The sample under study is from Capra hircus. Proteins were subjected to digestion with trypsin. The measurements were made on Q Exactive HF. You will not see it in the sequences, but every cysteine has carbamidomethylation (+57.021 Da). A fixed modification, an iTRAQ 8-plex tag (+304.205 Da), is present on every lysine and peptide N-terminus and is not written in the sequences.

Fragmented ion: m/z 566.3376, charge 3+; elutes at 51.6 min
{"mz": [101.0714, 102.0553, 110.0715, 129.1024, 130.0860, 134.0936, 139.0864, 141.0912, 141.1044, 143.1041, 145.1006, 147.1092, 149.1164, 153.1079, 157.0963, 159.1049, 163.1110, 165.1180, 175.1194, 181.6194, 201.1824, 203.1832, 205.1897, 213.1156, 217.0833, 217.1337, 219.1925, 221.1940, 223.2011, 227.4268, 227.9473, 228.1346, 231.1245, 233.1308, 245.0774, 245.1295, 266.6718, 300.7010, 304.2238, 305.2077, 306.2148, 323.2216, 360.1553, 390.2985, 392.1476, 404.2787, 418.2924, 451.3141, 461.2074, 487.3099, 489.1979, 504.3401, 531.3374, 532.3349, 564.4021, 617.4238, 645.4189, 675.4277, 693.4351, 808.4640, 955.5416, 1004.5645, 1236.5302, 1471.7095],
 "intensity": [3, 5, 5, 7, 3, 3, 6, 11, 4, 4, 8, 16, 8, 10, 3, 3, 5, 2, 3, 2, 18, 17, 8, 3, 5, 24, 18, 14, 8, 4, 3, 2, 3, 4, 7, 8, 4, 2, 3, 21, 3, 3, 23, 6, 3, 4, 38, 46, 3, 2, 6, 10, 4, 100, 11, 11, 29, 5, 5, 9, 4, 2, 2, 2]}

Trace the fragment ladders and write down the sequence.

The precursor has m/z 566.3376 and charge 3+, which gives a neutral mass of 1695.991 Da.

y series, C-terminal end first, starting from the mass of water plus a proton (19.018):
y1 451.3141: +432.2963 = K(+304.21)
y2 564.4021: +113.0880 = L/I
y3 693.4351: +129.0330 = E
y4 808.4640: +115.0289 = D
MH+ - last y ion: 888.53 = an unread stretch

Here is the b series, read from the N-terminus and starting from a proton (1.007):
b1 418.2924: +417.2851 = L/I with the terminal +304.21
b2 532.3349: +114.0425 = N
b3 645.4189: +113.0840 = L/I
b 1004.5645: +359.1456 = an unread stretch
From: last b ion; to: whole peptide (MH+ - H2O); difference: 674.42 = an unread stretch

Between the cleavages of b 645.4189 and y 808.4640, by the precursor mass: 244.12 = a gap, perhaps F + P, or L/I + M

Sequence with mass gaps: LNL<gap 244.12>DELK. Read L as L or I.

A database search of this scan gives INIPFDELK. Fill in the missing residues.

The gap of 244.12 is PF, calculated 244.121.
The whole peptide comes to 1696.002 Da, against 1695.991 measured.

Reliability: 0.99
Annotated peaks:
y1+: 451.3141
y2+: 564.4021
y3+: 693.4351
y4+: 808.4640
b1+: 418.2924
b2+: 532.3349
b3+: 645.4189
b6+: 1004.5645
y3-H2O+: 675.4277
a1+: 390.2985
a2+: 504.3401
a3+: 617.4238
internal NI: 228.1346
internal PFD: 360.1553
imm(E): 102.0553
cleaved tag: 305.2077